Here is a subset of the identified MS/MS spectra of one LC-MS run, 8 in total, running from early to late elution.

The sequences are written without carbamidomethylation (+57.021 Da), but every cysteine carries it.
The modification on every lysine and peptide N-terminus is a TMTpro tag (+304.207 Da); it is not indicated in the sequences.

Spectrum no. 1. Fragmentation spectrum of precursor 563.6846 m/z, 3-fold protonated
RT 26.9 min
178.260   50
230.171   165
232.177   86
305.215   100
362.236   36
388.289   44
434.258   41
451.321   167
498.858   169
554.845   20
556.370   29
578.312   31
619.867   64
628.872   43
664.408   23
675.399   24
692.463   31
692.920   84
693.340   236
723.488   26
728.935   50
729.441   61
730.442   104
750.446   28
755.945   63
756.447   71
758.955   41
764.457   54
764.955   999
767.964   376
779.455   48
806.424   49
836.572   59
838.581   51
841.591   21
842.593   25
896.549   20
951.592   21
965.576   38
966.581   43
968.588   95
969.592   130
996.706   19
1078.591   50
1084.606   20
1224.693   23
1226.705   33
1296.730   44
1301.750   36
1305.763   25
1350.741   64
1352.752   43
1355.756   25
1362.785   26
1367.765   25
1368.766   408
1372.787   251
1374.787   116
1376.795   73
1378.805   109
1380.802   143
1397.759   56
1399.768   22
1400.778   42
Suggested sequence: GSEDLKK
Match confidence: 0.90
Calculated mass: 1688.0290 Da
Protein: Myoglobin (Mb, P04247)
Protein's organism: Mus musculus
Identified fragments:
178.260   50 [unknown]
230.171   165 [unknown]
232.177   86 [unknown]
305.215   100 [intact tag]
362.236   36 [b1]
388.289   44 [unknown]
434.258   41 [unknown]
451.321   167 [y1]
498.858   169 [y3 2+]
554.845   20 [unknown]
556.370   29 [y4 2+]
578.312   31 [b3]
619.867   64 [b6 2+]
628.872   43 [unknown]
664.408   23 [y6 2+]
675.399   24 [unknown]
692.463   31 [unknown]
692.920   84 [unknown]
693.340   236 [b4]
723.488   26 [unknown]
728.935   50 [unknown]
729.441   61 [unknown]
730.442   104 [unknown]
750.446   28 [unknown]
755.945   63 [unknown]
756.447   71 [unknown]
758.955   41 [unknown]
764.457   54 [unknown]
764.955   999 [unknown]
767.964   376 [unknown]
779.455   48 [unknown]
806.424   49 [b5]
836.572   59 [unknown]
838.581   51 [unknown]
841.591   21 [unknown]
842.593   25 [unknown]
896.549   20 [unknown]
951.592   21 [unknown]
965.576   38 [unknown]
966.581   43 [unknown]
968.588   95 [unknown]
969.592   130 [unknown]
996.706   19 [y3]
1078.591   50 [unknown]
1084.606   20 [unknown]
1224.693   23 [unknown]
1226.705   33 [unknown]
1296.730   44 [unknown]
1301.750   36 [unknown]
1305.763   25 [unknown]
1350.741   64 [unknown]
1352.752   43 [unknown]
1355.756   25 [unknown]
1362.785   26 [unknown]
1367.765   25 [unknown]
1368.766   408 [unknown]
1372.787   251 [unknown]
1374.787   116 [unknown]
1376.795   73 [unknown]
1378.805   109 [unknown]
1380.802   143 [unknown]
1397.759   56 [unknown]
1399.768   22 [unknown]
1400.778   42 [unknown]

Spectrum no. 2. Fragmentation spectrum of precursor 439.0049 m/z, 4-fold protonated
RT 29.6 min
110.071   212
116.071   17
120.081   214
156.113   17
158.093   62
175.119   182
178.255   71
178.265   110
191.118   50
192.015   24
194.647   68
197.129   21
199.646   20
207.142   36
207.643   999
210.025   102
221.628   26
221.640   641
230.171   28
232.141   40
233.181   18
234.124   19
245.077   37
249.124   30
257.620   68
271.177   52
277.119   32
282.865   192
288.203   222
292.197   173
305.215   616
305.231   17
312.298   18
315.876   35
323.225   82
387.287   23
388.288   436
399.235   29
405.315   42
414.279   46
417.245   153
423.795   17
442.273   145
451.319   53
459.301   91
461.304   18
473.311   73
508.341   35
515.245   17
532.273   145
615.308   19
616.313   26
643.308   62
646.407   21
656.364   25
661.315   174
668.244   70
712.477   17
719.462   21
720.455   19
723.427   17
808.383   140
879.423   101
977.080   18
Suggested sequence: HKAFEDELR
Match confidence: 0.99
Calculated mass: 1751.9816 Da
Protein: Spectrin beta chain, erythrocytic (Sptb, P15508)
Protein's organism: Mus musculus
Identified fragments:
110.071   212 [imm. H]
116.071   17 [unknown]
120.081   214 [imm. F]
156.113   17 [unknown]
158.093   62 [y1-NH3]
175.119   182 [y1]
178.255   71 [unknown]
178.265   110 [unknown]
191.118   50 [unknown]
192.015   24 [unknown]
194.647   68 [unknown]
197.129   21 [unknown]
199.646   20 [unknown]
207.142   36 [unknown]
207.643   999 [unknown]
210.025   102 [unknown]
221.628   26 [unknown]
221.640   641 [b1 2+]
230.171   28 [unknown]
232.141   40 [unknown]
233.181   18 [unknown]
234.124   19 [unknown]
245.077   37 [internal ED]
249.124   30 [internal FE-CO]
257.620   68 [unknown]
271.177   52 [y2-NH3]
277.119   32 [internal FE]
282.865   192 [unknown]
288.203   222 [y2]
292.197   173 [b2 3+]
305.215   616 [intact tag]
305.231   17 [unknown]
312.298   18 [unknown]
315.876   35 [b3 3+]
323.225   82 [unknown]
387.287   23 [unknown]
388.288   436 [unknown]
399.235   29 [y3-H2O]
405.315   42 [unknown]
414.279   46 [a1]
417.245   153 [y3]
423.795   17 [unknown]
442.273   145 [b1]
451.319   53 [unknown]
459.301   91 [unknown]
461.304   18 [unknown]
473.311   73 [b3 2+]
508.341   35 [unknown]
515.245   17 [y4-NH3]
532.273   145 [y4]
615.308   19 [unknown]
616.313   26 [unknown]
643.308   62 [y5-H2O]
646.407   21 [unknown]
656.364   25 [y8 2+]
661.315   174 [y5]
668.244   70 [unknown]
712.477   17 [unknown]
719.462   21 [unknown]
720.455   19 [unknown]
723.427   17 [unknown]
808.383   140 [y6]
879.423   101 [y7]
977.080   18 [unknown]

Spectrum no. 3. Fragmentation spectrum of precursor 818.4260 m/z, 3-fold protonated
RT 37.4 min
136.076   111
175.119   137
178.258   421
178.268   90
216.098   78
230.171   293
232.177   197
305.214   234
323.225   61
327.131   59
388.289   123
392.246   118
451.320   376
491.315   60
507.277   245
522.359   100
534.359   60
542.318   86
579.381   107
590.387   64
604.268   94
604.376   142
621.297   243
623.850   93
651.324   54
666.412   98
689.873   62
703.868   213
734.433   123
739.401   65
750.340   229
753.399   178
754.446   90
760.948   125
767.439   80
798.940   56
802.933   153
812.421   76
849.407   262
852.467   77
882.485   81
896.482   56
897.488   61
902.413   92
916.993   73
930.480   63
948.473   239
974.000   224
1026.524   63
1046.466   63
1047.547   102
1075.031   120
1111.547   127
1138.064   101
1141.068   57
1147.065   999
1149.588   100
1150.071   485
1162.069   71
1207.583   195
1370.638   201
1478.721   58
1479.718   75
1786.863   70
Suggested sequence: SDSGKYCVVVENSTGSR
Match confidence: 0.99
Calculated mass: 2452.2513 Da
Protein: Titin (Ttn, A2ASS6)
Protein's organism: Mus musculus
Identified fragments:
136.076   111 [imm. Y]
175.119   137 [y1]
178.258   421 [unknown]
178.268   90 [unknown]
216.098   78 [unknown]
230.171   293 [unknown]
232.177   197 [unknown]
305.214   234 [intact tag]
323.225   61 [unknown]
327.131   59 [unknown]
388.289   123 [unknown]
392.246   118 [b1]
451.320   376 [unknown]
491.315   60 [unknown]
507.277   245 [b2]
522.359   100 [unknown]
534.359   60 [unknown]
542.318   86 [b5 2+]
579.381   107 [unknown]
590.387   64 [unknown]
604.268   94 [y6-NH3]
604.376   142 [unknown]
621.297   243 [y6]
623.850   93 [b6 2+]
651.324   54 [b4]
666.412   98 [unknown]
689.873   62 [unknown]
703.868   213 [b7 2+]
734.433   123 [unknown]
739.401   65 [unknown]
750.340   229 [y7]
753.399   178 [b8 2+]
754.446   90 [unknown]
760.948   125 [unknown]
767.439   80 [unknown]
798.940   56 [unknown]
802.933   153 [b9 2+]
812.421   76 [p-H2O 3+]
849.407   262 [y8]
852.467   77 [b10 2+]
882.485   81 [unknown]
896.482   56 [unknown]
897.488   61 [unknown]
902.413   92 [unknown]
916.993   73 [b11 2+]
930.480   63 [y14 2+]
948.473   239 [y9]
974.000   224 [b12 2+]
1026.524   63 [unknown]
1046.466   63 [unknown]
1047.547   102 [y10]
1075.031   120 [unknown]
1111.547   127 [unknown]
1138.064   101 [unknown]
1141.068   57 [unknown]
1147.065   999 [unknown]
1149.588   100 [unknown]
1150.071   485 [unknown]
1162.069   71 [unknown]
1207.583   195 [y11]
1370.638   201 [y12]
1478.721   58 [unknown]
1479.718   75 [unknown]
1786.863   70 [unknown]

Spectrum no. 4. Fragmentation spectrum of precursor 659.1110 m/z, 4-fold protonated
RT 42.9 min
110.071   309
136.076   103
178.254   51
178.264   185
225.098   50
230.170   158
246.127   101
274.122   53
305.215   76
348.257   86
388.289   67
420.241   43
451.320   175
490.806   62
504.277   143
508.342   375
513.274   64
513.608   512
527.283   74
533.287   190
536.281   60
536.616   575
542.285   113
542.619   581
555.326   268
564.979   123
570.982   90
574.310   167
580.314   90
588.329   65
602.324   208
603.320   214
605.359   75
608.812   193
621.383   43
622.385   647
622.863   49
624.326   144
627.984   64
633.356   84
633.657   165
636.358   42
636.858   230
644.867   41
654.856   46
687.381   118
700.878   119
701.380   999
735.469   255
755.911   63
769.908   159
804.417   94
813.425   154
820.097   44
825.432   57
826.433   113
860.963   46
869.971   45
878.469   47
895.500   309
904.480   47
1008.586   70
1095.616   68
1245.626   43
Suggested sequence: DKQEYEHSICINGK
Match confidence: 0.99
Calculated mass: 2632.4101 Da
Protein: Complement factor H-related protein C (Cfhr4, Q0KHD3)
Protein's organism: Mus musculus
Identified fragments:
110.071   309 [imm. H]
136.076   103 [imm. Y]
178.254   51 [unknown]
178.264   185 [unknown]
225.098   50 [internal HS]
230.170   158 [unknown]
246.127   101 [internal IC-CO]
274.122   53 [internal IC]
305.215   76 [intact tag]
348.257   86 [unknown]
388.289   67 [unknown]
420.241   43 [b1]
451.320   175 [y1]
490.806   62 [b3 2+]
504.277   143 [unknown]
508.342   375 [y2]
513.274   64 [unknown]
513.608   512 [b7 3+]
527.283   74 [unknown]
533.287   190 [unknown]
536.281   60 [unknown]
536.616   575 [unknown]
542.285   113 [unknown]
542.619   581 [b8 3+]
555.326   268 [b4 2+]
564.979   123 [unknown]
570.982   90 [unknown]
574.310   167 [unknown]
580.314   90 [b9 3+]
588.329   65 [unknown]
602.324   208 [unknown]
603.320   214 [unknown]
605.359   75 [y3-NH3]
608.812   193 [unknown]
621.383   43 [unknown]
622.385   647 [y3]
622.863   49 [unknown]
624.326   144 [unknown]
627.984   64 [unknown]
633.356   84 [unknown]
633.657   165 [b10 3+]
636.358   42 [unknown]
636.858   230 [b5 2+]
644.867   41 [unknown]
654.856   46 [p-NH3 4+]
687.381   118 [unknown]
700.878   119 [unknown]
701.380   999 [b6 2+]
735.469   255 [y4]
755.911   63 [unknown]
769.908   159 [b7 2+]
804.417   94 [b8-H2O 2+]
813.425   154 [b8 2+]
820.097   44 [unknown]
825.432   57 [unknown]
826.433   113 [unknown]
860.963   46 [b9-H2O 2+]
869.971   45 [b9 2+]
878.469   47 [y5-NH3]
895.500   309 [y5]
904.480   47 [unknown]
1008.586   70 [y6]
1095.616   68 [y7]
1245.626   43 [unknown]

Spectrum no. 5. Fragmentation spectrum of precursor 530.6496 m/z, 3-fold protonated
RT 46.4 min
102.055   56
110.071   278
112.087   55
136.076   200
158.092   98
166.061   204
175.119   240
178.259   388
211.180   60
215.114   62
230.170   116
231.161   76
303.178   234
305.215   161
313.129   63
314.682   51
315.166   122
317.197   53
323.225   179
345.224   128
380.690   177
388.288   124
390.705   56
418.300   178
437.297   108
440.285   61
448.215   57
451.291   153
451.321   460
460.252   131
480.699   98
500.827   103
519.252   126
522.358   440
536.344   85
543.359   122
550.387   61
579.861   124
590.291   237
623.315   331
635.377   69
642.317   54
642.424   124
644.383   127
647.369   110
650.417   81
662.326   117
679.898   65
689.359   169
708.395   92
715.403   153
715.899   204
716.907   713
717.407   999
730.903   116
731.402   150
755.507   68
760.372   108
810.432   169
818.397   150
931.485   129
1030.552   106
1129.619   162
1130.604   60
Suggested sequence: RVVLEVASEAGR
Match confidence: 0.99
Calculated mass: 1588.9221 Da
Identified fragments:
102.055   56 [imm. E]
110.071   278 [unknown]
112.087   55 [imm. R-NH3]
136.076   200 [unknown]
158.092   98 [y1-NH3]
166.061   204 [unknown]
175.119   240 [y1]
178.259   388 [unknown]
211.180   60 [unknown]
215.114   62 [y2-NH3]
230.170   116 [unknown]
231.161   76 [b1 2+]
303.178   234 [y3]
305.215   161 [intact tag]
313.129   63 [unknown]
314.682   51 [unknown]
315.166   122 [unknown]
317.197   53 [unknown]
323.225   179 [unknown]
345.224   128 [unknown]
380.690   177 [unknown]
388.288   124 [unknown]
390.705   56 [unknown]
418.300   178 [unknown]
437.297   108 [unknown]
440.285   61 [unknown]
448.215   57 [unknown]
451.291   153 [b5 2+]
451.321   460 [unknown]
460.252   131 [unknown]
480.699   98 [unknown]
500.827   103 [b6 2+]
519.252   126 [y5]
522.358   440 [unknown]
536.344   85 [b7 2+]
543.359   122 [b2-NH3]
550.387   61 [unknown]
579.861   124 [b8 2+]
590.291   237 [y6]
623.315   331 [unknown]
635.377   69 [b9-H2O 2+]
642.317   54 [unknown]
642.424   124 [b3-NH3]
644.383   127 [b9 2+]
647.369   110 [unknown]
650.417   81 [unknown]
662.326   117 [unknown]
679.898   65 [b10 2+]
689.359   169 [y7]
708.395   92 [unknown]
715.403   153 [unknown]
715.899   204 [unknown]
716.907   713 [unknown]
717.407   999 [unknown]
730.903   116 [unknown]
731.402   150 [unknown]
755.507   68 [b4-NH3]
760.372   108 [unknown]
810.432   169 [unknown]
818.397   150 [y8]
931.485   129 [y9]
1030.552   106 [y10]
1129.619   162 [y11]
1130.604   60 [unknown]

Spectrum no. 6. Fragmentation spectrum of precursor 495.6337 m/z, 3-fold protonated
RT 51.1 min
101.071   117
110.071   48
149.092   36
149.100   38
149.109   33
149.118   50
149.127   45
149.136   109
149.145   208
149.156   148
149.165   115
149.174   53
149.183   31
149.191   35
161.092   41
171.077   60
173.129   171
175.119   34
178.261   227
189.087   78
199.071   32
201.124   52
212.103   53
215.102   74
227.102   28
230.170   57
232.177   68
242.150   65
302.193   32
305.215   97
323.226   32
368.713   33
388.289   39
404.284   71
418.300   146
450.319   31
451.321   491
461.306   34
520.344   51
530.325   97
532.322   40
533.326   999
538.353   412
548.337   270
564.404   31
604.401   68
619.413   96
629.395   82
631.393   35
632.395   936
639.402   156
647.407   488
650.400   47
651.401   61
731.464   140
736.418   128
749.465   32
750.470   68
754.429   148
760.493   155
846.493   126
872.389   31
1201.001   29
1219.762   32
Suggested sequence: LDVVDTSK
Match confidence: 0.99
Calculated mass: 1483.8743 Da
Protein: Titin (Ttn, A2ASS6)
Protein's organism: Mus musculus
Identified fragments:
101.071   117 [unknown]
110.071   48 [unknown]
149.092   36 [unknown]
149.100   38 [unknown]
149.109   33 [unknown]
149.118   50 [unknown]
149.127   45 [unknown]
149.136   109 [unknown]
149.145   208 [unknown]
149.156   148 [unknown]
149.165   115 [unknown]
149.174   53 [unknown]
149.183   31 [unknown]
149.191   35 [unknown]
161.092   41 [internal TS-CO]
171.077   60 [internal TS-H2O]
173.129   171 [unknown]
175.119   34 [unknown]
178.261   227 [unknown]
189.087   78 [internal TS]
199.071   32 [unknown]
201.124   52 [unknown]
212.103   53 [unknown]
215.102   74 [internal DV]
227.102   28 [unknown]
230.170   57 [unknown]
232.177   68 [unknown]
242.150   65 [unknown]
302.193   32 [unknown]
305.215   97 [intact tag]
323.226   32 [unknown]
368.713   33 [y4-H2O 2+]
388.289   39 [unknown]
404.284   71 [unknown]
418.300   146 [b1]
450.319   31 [unknown]
451.321   491 [y1]
461.306   34 [unknown]
520.344   51 [y2-H2O]
530.325   97 [unknown]
532.322   40 [unknown]
533.326   999 [b2]
538.353   412 [y2]
548.337   270 [unknown]
564.404   31 [unknown]
604.401   68 [a3]
619.413   96 [unknown]
629.395   82 [unknown]
631.393   35 [unknown]
632.395   936 [b3]
639.402   156 [y3]
647.407   488 [unknown]
650.400   47 [unknown]
651.401   61 [unknown]
731.464   140 [b4]
736.418   128 [y4-H2O]
749.465   32 [unknown]
750.470   68 [unknown]
754.429   148 [y4]
760.493   155 [unknown]
846.493   126 [b5]
872.389   31 [unknown]
1201.001   29 [unknown]
1219.762   32 [unknown]

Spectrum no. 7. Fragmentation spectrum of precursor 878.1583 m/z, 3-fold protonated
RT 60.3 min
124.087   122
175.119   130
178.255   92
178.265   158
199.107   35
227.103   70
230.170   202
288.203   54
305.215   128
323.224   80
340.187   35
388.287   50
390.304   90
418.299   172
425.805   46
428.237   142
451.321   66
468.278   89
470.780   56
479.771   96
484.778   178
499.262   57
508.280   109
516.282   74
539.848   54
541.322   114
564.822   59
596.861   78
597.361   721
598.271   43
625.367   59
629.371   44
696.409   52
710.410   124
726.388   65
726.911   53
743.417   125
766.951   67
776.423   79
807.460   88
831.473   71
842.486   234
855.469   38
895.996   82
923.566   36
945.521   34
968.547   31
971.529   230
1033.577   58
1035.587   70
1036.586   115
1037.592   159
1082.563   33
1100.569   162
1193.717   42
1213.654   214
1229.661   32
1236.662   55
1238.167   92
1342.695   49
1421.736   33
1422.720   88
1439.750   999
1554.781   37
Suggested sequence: IKNNDPELEEVNLNNIR
Match confidence: 0.99
Calculated mass: 2631.4477 Da
Protein: Tropomodulin-1 (Tmod1, P49813)
Protein's organism: Mus musculus
Identified fragments:
124.087   122 [unknown]
175.119   130 [y1]
178.255   92 [unknown]
178.265   158 [unknown]
199.107   35 [internal PE-CO]
227.103   70 [internal PE]
230.170   202 [unknown]
288.203   54 [y2]
305.215   128 [intact tag]
323.224   80 [unknown]
340.187   35 [internal PEL]
388.287   50 [unknown]
390.304   90 [a1]
418.299   172 [b1]
425.805   46 [b2 2+]
428.237   142 [unknown]
451.321   66 [unknown]
468.278   89 [unknown]
470.780   56 [unknown]
479.771   96 [unknown]
484.778   178 [unknown]
499.262   57 [y4-NH3]
508.280   109 [unknown]
516.282   74 [unknown]
539.848   54 [b4 2+]
541.322   114 [unknown]
564.822   59 [unknown]
596.861   78 [unknown]
597.361   721 [b5 2+]
598.271   43 [internal PELEE]
625.367   59 [unknown]
629.371   44 [y5]
696.409   52 [unknown]
710.410   124 [b7 2+]
726.388   65 [y6-NH3]
726.911   53 [unknown]
743.417   125 [y6]
766.951   67 [b8 2+]
776.423   79 [internal KNND]
807.460   88 [unknown]
831.473   71 [b9 2+]
842.486   234 [y7]
855.469   38 [unknown]
895.996   82 [b10 2+]
923.566   36 [unknown]
945.521   34 [b11 2+]
968.547   31 [unknown]
971.529   230 [y8]
1033.577   58 [unknown]
1035.587   70 [unknown]
1036.586   115 [unknown]
1037.592   159 [unknown]
1082.563   33 [y9-H2O]
1100.569   162 [y9]
1193.717   42 [b5]
1213.654   214 [y10]
1229.661   32 [unknown]
1236.662   55 [unknown]
1238.167   92 [unknown]
1342.695   49 [y11]
1421.736   33 [y12-H2O]
1422.720   88 [y12-NH3]
1439.750   999 [y12]
1554.781   37 [y13]

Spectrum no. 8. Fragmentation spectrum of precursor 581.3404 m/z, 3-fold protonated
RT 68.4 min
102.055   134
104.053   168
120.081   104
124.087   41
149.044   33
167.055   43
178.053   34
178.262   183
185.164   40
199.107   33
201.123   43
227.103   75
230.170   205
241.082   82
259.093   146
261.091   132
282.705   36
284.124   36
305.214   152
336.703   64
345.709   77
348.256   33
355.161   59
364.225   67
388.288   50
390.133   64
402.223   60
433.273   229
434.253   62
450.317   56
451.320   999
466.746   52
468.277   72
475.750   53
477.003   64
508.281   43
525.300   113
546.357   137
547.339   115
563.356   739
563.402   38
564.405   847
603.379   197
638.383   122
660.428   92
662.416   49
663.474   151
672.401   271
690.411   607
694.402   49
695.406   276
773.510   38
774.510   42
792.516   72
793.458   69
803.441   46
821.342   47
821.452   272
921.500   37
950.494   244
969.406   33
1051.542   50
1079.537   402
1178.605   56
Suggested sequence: QLGSMEEVLK
Match confidence: 0.99
Calculated mass: 1740.9941 Da
Protein: Fibroleukin (Fgl2, P12804)
Protein's organism: Mus musculus
Identified fragments:
102.055   134 [imm. E]
104.053   168 [imm. M]
120.081   104 [unknown]
124.087   41 [unknown]
149.044   33 [unknown]
167.055   43 [unknown]
178.053   34 [unknown]
178.262   183 [unknown]
185.164   40 [unknown]
199.107   33 [unknown]
201.123   43 [unknown]
227.103   75 [unknown]
230.170   205 [unknown]
241.082   82 [internal EE-H2O]
259.093   146 [internal EE]
261.091   132 [internal ME]
282.705   36 [y2 2+]
284.124   36 [unknown]
305.214   152 [intact tag]
336.703   64 [unknown]
345.709   77 [unknown]
348.256   33 [unknown]
355.161   59 [unknown]
364.225   67 [unknown]
388.288   50 [unknown]
390.133   64 [internal MEE]
402.223   60 [unknown]
433.273   229 [b1]
434.253   62 [unknown]
450.317   56 [unknown]
451.320   999 [y1]
466.746   52 [unknown]
468.277   72 [unknown]
475.750   53 [unknown]
477.003   64 [unknown]
508.281   43 [unknown]
525.300   113 [unknown]
546.357   137 [b2]
547.339   115 [unknown]
563.356   739 [unknown]
563.402   38 [unknown]
564.405   847 [y2]
603.379   197 [b3]
638.383   122 [unknown]
660.428   92 [unknown]
662.416   49 [a4]
663.474   151 [y3]
672.401   271 [b4-H2O]
690.411   607 [b4]
694.402   49 [unknown]
695.406   276 [unknown]
773.510   38 [unknown]
774.510   42 [y4-H2O]
792.516   72 [y4]
793.458   69 [a5]
803.441   46 [b5-H2O]
821.342   47 [unknown]
821.452   272 [b5]
921.500   37 [unknown]
950.494   244 [b6]
969.406   33 [unknown]
1051.542   50 [a7]
1079.537   402 [b7]
1178.605   56 [b8]

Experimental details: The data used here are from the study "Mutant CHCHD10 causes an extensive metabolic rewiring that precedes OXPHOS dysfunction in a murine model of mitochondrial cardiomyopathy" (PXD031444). Sampled organism(s): Mus musculus. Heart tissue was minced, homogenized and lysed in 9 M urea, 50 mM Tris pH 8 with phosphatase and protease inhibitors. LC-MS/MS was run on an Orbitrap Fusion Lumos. Conditions of this sample: material: heart. Cleavage enzyme: trypsin. Instrument = Orbitrap Fusion Lumos; fragmentation = HCD.